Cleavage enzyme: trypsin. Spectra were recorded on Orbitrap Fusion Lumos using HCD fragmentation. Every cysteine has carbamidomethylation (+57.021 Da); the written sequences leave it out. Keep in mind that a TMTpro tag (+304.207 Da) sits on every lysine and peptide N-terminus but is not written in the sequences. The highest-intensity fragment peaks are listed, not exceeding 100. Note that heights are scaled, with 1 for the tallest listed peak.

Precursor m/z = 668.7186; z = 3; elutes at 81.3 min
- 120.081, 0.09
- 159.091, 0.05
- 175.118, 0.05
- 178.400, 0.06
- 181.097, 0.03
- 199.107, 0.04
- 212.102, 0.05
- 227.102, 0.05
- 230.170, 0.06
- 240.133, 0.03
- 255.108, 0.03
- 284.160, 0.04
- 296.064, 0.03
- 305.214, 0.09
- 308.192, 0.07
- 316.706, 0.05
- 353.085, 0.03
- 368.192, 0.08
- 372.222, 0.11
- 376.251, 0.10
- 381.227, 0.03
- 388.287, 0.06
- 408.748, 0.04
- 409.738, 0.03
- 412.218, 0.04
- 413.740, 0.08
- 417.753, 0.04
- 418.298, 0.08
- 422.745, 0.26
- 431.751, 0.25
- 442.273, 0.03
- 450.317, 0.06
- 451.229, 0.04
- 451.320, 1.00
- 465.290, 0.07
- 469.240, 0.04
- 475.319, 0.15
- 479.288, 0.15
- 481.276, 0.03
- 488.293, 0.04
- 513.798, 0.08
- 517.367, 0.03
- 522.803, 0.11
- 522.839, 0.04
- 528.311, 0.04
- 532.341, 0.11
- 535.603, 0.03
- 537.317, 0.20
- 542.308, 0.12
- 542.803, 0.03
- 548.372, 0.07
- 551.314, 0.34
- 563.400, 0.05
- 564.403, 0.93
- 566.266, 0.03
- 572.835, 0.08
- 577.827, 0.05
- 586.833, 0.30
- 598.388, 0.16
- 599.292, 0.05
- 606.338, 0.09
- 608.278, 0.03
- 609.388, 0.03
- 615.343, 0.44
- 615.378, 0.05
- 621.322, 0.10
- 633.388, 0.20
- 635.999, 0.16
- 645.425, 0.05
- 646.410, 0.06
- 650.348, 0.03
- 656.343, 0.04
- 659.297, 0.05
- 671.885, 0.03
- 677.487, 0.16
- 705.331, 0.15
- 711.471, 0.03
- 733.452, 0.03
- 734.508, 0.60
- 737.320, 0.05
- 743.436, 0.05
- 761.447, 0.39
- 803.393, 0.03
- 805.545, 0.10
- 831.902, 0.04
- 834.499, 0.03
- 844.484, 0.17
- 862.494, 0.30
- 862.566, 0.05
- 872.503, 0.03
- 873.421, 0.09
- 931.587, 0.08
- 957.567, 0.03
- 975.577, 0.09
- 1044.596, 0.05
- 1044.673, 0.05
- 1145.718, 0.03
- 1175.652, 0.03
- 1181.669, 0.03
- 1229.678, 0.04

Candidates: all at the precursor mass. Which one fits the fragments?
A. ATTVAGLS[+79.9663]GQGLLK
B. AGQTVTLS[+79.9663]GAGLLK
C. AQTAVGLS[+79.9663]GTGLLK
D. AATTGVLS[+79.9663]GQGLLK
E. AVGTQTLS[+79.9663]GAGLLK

Candidate E. Matched b and y fragment ions: 6 for A, 11 for B, 8 for C, 6 for D and 13 for E.

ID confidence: 99%
Ions assigned: 296.064: internal-S[+79.9663]GA | 305.214: tag ion | 353.085: internal-S[+79.9663]GAG | 376.251: b1 | 451.320: y1 | 475.319: b2 | 522.839: y8-H3PO4^2 | 532.341: b3 | 564.403: y2 | 615.378: b4-H2O | 633.388: b4 | 677.487: y3 | 733.452: a5 | 734.508: y4 | 743.436: b5-H2O | 761.447: b5 | 805.545: y5 | 834.499: a6 | 844.484: b6-H2O | 862.494: b6 | 862.566: y6 | 931.587: y7-H3PO4 | 957.567: b7-H2O | 975.577: b7 | 1044.596: b8-H3PO4 | 1044.673: y8-H3PO4 | 1145.718: y9-H3PO4 | 1229.678: b11-H3PO4